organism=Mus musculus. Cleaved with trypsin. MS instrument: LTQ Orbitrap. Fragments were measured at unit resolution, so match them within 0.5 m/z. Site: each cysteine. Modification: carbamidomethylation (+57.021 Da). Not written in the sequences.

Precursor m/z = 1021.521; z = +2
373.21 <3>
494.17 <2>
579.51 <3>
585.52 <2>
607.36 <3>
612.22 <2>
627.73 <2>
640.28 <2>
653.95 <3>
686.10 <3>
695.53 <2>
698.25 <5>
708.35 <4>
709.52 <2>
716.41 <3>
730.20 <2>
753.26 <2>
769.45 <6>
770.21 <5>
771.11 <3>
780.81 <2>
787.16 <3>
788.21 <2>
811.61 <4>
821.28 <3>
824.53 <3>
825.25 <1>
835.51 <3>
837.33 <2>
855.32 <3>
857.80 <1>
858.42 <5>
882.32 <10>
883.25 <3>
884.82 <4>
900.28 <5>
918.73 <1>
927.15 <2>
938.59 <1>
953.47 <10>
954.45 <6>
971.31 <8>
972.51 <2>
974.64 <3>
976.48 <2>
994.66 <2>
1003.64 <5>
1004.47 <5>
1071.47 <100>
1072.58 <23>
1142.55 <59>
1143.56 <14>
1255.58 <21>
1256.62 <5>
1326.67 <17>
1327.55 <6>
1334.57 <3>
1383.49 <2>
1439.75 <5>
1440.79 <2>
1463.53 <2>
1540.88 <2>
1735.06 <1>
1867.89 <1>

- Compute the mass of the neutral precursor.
  2041.027 Da, the result of (m/z minus 1.00728) times 2.

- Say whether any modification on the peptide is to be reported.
  None to report.

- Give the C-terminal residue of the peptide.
  Arginine (R).

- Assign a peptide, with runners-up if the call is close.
  CLVETLALAPHEEYIQR
Posterior probability: 99%

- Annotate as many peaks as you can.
  - y5, 708.35
- y8, 1071.47
- y9, 1142.55
- y10, 1255.58
- y11, 1326.67
- y12, 1439.75
- y13, 1540.88
- y14²⁺, 835.51
- b3, 373.21
- b6, 716.41
- b12, 1334.57
- b16, 1867.89
- b6-H2O, 698.25
- b7-H2O, 769.45
- b8-H2O, 882.32
- b9-H2O, 953.47
- y5 13C, 709.52
- b8-H2O 13C, 883.25
- b9-H2O 13C, 954.45
- y8 13C, 1072.58
- y9 13C, 1143.56
- y10 13C, 1256.62
- y11 13C, 1327.55
- y12 13C, 1440.79

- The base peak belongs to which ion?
  That's y8 at m/z 1071.47, in other words the last 8 residues (PHEEYIQR), charge 1+.

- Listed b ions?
  b3, b6, b12 and b16.

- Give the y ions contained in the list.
  y5, y8, y9, y10, y11, y12, y13 and y14.

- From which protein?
  Protein O-mannosyl-transferase TMTC3 (Tmtc3, Q8BRH0), residues 798 to 814.